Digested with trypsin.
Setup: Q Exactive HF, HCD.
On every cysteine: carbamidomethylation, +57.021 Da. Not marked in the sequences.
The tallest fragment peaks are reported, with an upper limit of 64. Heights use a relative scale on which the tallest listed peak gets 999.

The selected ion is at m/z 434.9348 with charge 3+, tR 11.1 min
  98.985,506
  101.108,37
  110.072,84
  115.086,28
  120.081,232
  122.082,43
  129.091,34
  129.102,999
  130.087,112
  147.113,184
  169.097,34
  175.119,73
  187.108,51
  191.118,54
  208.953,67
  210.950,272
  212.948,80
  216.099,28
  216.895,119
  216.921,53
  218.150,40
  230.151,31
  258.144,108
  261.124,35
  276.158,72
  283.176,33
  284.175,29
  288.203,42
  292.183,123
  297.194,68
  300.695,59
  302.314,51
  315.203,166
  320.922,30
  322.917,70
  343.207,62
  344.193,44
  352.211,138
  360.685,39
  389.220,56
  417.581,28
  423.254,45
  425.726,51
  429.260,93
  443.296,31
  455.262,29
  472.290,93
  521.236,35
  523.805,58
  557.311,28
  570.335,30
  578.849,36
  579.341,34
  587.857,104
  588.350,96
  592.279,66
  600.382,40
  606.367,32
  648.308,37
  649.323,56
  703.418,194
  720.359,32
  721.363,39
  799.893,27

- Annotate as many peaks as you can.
  147.113 = y(1), 218.150 = y(2), 315.203 = y(3), 443.296 = y(4), 606.367 = y(5), 703.418 = y(6), 352.211 = y(6)++, 523.805 = y(9)++, 587.857 = y(10)++, 129.102 = b(2)++, 472.290 = b(4), 600.382 = b(5), 300.695 = b(5)++, 578.849 = b(10)++, 130.087 = y(1)-NH3, 297.194 = y(3)-H2O, 579.341 = y(10)-NH3++, 455.262 = b(4)-NH3, 292.183 = b(5)-NH3++, 570.335 = b(10)-NH3++, 101.108 = a(1), 429.260 = prec-NH3+++, 169.097 = int PA, 216.099 = int NT, 230.151 = int TK, 261.124 = int PY, 344.193 = int KNT, 389.220 = int KPY, 557.311 = int PYKPA

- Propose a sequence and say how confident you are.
  KKNTKPYKPAK
Estimated confidence: near certain

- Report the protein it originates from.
  KRR1 small subunit processome component (QR46_4159, A0A132NQ24), residues 245 to 255.

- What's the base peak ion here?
  m/z: 129.102 | Ion: b(2)++ | Description: the first 2 residues (KK), charge 2+